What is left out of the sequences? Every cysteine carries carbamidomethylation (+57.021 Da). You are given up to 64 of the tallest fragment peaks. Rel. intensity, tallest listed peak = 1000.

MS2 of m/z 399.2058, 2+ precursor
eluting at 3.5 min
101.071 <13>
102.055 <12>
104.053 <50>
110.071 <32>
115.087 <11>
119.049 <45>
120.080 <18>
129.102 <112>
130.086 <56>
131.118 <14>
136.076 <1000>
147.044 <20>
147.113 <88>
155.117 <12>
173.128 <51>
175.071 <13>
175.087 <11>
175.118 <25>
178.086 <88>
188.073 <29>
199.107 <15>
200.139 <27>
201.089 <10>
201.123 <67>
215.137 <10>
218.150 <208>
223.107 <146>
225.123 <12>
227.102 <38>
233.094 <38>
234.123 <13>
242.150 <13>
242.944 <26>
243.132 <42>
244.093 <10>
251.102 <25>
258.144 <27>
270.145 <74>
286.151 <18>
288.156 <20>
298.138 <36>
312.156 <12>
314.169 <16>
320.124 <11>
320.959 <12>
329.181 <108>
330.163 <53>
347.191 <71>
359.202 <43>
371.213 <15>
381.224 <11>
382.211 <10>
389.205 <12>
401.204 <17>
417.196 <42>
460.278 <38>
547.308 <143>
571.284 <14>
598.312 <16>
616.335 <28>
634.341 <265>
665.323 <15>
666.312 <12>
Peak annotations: 102.055 (immonium E), 129.102 (y1-H2O), 130.086 (y1-NH3), 136.076 (immonium Y), 147.113 (y1), 175.071 (internal SS), 200.139 (y2-H2O), 201.123 (y2-NH3), 215.137 (internal LE-CO), 218.150 (y2), 223.107 (a2), 225.123 (internal LE-H2O), 233.094 (b2-H2O), 243.132 (internal LE), 251.102 (b2), 270.145 (internal SSL-H2O), 288.156 (internal SSL), 314.169 (internal LEA), 320.124 (b3-H2O), 329.181 (y3-H2O), 330.163 (y3-NH3), 347.191 (y3), 401.204 (internal SLEA), 417.196 (internal SSLE), 460.278 (y4), 547.308 (y5), 616.335 (y6-H2O), 634.341 (y6)
Putative IDs:
1. YSSLEAK, 99%
Mods: none | Chemical formula: C35H56N8O13 | Precursor error: +0.5 ppm | Explained intensity: 77% | Bond coverage: 6 of 6 | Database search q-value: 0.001 | Residues the ladder does not order: none

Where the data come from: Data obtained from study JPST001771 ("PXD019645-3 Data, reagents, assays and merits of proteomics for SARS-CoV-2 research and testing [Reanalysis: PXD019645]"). The sample: material: cells. Proteins were subjected to digestion with trypsin. MS instrument: Orbitrap Fusion Lumos.